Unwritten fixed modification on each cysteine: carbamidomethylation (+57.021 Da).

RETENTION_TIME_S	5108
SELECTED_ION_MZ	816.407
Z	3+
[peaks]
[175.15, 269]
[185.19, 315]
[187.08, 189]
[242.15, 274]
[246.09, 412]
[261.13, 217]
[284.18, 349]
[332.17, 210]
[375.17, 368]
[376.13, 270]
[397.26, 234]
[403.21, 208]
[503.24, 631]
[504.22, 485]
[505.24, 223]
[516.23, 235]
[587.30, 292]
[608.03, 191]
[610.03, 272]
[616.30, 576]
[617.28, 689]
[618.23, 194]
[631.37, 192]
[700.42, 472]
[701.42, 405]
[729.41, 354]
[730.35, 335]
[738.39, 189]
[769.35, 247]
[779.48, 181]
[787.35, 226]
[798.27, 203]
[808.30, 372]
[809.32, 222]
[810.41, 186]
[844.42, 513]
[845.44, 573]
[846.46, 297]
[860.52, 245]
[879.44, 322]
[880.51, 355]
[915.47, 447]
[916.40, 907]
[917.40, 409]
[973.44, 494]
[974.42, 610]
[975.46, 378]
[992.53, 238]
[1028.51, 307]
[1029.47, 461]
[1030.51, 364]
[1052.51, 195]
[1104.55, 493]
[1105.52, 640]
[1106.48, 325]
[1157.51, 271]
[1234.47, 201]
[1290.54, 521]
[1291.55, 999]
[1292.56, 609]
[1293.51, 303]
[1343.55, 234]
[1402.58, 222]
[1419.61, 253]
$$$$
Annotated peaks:
m/z 175.15: y1 +R
m/z 246.09: y2 +A
m/z 375.17: y3 +E
m/z 503.24: y4 +Q
m/z 616.30: y5 +I
m/z 729.41: y6 +I
m/z 844.42: y7 +D
m/z 973.44: y8 +E
m/z 1104.55: y9 +M
m/z 617.28: y10++ +E
m/z 1290.54: y11 +G
m/z 1419.61: y12 +Q[+0.9840]
m/z 242.15: b2 +KL
m/z 587.30: b5 +ETD
m/z 700.42: b6 +I
m/z 787.35: b7 +S
m/z 915.47: b8 +Q
m/z 1028.51: b9 +I
m/z 1157.51: b10 +Q[+0.9840]
m/z 608.03: b11++ +G
m/z 1343.55: b12 +E
m/z 916.40: b16++
m/z 1402.58: y12-NH3
m/z 769.35: b7-H2O
Likeliest peptide: KLETDISQIQ[+0.9840]GEMEDIIQEAR - 80%; alternatively KLETDISQ[+0.9840]IQGEMEDIIQEAR - 10%
Too few site-determining ions to place the modification firmly.
Species: Homo sapiens

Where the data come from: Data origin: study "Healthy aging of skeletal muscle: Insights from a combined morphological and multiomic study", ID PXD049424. The sample originates from Homo sapiens. Experimental condition: material: skeletal muscle biopsy; clinical group: healthy (no neuromuscular disorder); extract: whole tissue protein lysate, tryptic digest. The peptides result from digestion with trypsin. Instrument = Orbitrap Fusion Lumos; fragmentation = HCD. Expect fragment mass errors of up to 0.5 m/z.